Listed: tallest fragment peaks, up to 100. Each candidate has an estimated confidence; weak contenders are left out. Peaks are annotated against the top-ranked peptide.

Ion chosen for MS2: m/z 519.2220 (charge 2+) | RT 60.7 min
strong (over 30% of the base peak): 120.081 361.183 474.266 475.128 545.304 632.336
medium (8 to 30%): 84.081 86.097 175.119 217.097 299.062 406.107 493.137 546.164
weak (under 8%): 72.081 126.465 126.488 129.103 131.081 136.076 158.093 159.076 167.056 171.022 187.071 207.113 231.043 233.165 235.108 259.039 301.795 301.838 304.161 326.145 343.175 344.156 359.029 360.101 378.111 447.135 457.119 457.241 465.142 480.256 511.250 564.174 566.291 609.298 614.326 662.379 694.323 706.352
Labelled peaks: y1+ +R (175.119), y2+ +E (304.161), y3+ +G (361.183), y4+ +L (474.266), y5+ +A (545.304), y6+ +S (632.336), b2+ +C(+39.99)D (259.039), b3+ +F (406.107), b4+ +S (493.137), b5+ +A (564.174), y1-NH3+ (158.093), y3-H2O+ (343.175), y3-NH3+ (344.156), y4-NH3+ (457.241), y6-H2O+ (614.326), b4-H2O+ (475.128), b5-H2O+ (546.164), a2+ (231.043), a3+ (378.111), a4+ (465.142), int(SA-CO) (131.081), int(SA) (159.076), int(GE) (187.071), int(FS-CO) (207.113), int(FS-H2O) (217.097), int(FS) (235.108), imm(L/I) (86.097), imm(F) (120.081)
Best candidate: C(+39.99)DFSALGER (prob. 75%)
Observed mass: 1036.429 Da

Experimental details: This one is from Sordaria macrospora. Conditions of this sample: strain: R19027 (wild type); genotype: wild type; genome: PRJNA391581; material: mycelium; time: 7 days; medium: BMM liquid medium; method: trypsin digestion, pH 8. Proteins were digested with trypsin.